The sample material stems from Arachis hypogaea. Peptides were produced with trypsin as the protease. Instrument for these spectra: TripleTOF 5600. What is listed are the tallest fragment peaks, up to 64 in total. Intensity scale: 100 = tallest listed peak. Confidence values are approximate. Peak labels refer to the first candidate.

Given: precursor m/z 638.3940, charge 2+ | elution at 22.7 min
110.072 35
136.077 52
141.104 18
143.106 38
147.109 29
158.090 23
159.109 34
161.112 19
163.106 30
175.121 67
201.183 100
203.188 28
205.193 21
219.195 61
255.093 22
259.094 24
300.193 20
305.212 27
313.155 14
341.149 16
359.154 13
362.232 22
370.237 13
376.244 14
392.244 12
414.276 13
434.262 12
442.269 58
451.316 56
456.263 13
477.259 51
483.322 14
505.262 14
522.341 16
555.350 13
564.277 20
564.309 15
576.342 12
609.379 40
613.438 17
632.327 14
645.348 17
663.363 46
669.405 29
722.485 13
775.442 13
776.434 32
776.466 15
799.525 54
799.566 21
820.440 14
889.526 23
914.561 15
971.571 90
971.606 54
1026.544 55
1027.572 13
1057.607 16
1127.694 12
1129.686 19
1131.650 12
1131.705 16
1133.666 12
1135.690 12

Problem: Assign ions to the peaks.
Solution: y1 175.121, y5 613.438, y7 799.525, y8 914.561, b1 362.232, b2 477.259, b4 663.363, b5 776.434, b6 889.526, y1-NH3 158.090, y4-NH3 483.322, b4-H2O 645.348, int SVI 300.193, intact tag 305.212

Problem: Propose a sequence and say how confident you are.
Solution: (itraq8)-GDSVIIVLR (99%)

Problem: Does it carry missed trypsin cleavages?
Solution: No.

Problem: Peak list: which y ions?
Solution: y1, y5, y7 and y8.

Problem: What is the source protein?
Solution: Small nuclear ribonucleoprotein Sm D2 (Ahy_B03g062442, A0A444ZUM2), residues 96 to 104.

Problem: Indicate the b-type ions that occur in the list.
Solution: b1, b2, b4, b5 and b6.